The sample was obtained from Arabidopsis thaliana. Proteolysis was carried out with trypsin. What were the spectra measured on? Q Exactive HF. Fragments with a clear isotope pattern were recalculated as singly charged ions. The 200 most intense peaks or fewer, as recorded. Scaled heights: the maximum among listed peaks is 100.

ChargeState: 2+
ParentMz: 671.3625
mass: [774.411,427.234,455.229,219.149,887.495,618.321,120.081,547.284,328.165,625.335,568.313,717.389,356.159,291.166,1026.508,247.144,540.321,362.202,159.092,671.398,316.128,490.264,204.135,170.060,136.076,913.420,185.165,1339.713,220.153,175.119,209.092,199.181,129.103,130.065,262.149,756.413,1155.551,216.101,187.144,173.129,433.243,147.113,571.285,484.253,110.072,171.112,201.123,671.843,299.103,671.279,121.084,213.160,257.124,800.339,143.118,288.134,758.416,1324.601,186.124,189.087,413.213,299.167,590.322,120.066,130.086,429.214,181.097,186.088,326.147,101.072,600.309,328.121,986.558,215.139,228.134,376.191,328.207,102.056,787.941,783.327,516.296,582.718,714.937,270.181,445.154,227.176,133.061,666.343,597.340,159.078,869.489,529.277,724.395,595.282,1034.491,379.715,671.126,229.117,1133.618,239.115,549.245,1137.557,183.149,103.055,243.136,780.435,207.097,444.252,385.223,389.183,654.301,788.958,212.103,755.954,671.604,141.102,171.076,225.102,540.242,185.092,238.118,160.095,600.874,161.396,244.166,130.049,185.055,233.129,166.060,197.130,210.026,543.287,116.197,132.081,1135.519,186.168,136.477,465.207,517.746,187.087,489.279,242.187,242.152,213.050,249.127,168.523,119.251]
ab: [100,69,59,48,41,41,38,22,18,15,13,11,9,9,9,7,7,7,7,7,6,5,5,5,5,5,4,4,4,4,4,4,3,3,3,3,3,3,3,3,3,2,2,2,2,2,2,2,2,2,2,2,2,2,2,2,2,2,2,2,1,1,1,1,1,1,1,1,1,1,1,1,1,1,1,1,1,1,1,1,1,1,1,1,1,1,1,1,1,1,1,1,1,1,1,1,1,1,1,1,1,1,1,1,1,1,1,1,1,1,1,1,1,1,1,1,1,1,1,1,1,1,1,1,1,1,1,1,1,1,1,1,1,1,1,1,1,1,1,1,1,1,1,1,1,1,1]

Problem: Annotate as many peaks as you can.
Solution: 147.11 is y1 +K, 204.14 is y2 +G, 291.17 is y3 +S, 362.20 is y4 +A, 433.24 is y5 +A, 490.26 is y6 +G, 547.28 is y7 +G, 618.32 is y8 +A, 717.39 is y9 +V, 774.41 is y10 +G, 887.50 is y11 +I, 444.25 is y11++, 986.56 is y12 +V, 209.09 is b2 +[-17.0265]-QP, 356.16 is b3 +F, 455.23 is b4 +V, 568.31 is b5 +I, 625.34 is b6 +G, 129.10 is y1-H2O, 130.09 is y1-NH3, 186.12 is y2-H2O, 529.28 is y7-H2O, 600.31 is y8-H2O, 869.49 is y11-H2O, 181.10 is a2, 328.17 is a3, 427.23 is a4, 540.32 is a5, 597.34 is a6, 143.12 is int. IG-CO, 159.08 is int. AS, 171.11 is int. IG, 185.17 is int. VI-CO, 186.09 is int. AGG, 213.16 is int. VI, 219.15 is int. FV-CO, 228.13 is int. GVA, 247.14 is int. FV, 257.12 is int. AGGA, 270.18 is int. VIG, 101.07 is immonium Q, 120.08 is immonium F, 121.08 is immonium F isotope, 186.17 is int. VI-CO isotope, 220.15 is int. FV-CO isotope

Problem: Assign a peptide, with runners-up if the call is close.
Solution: [-17.0265]-QPFVIGVAGGAASGK (prob. 99%)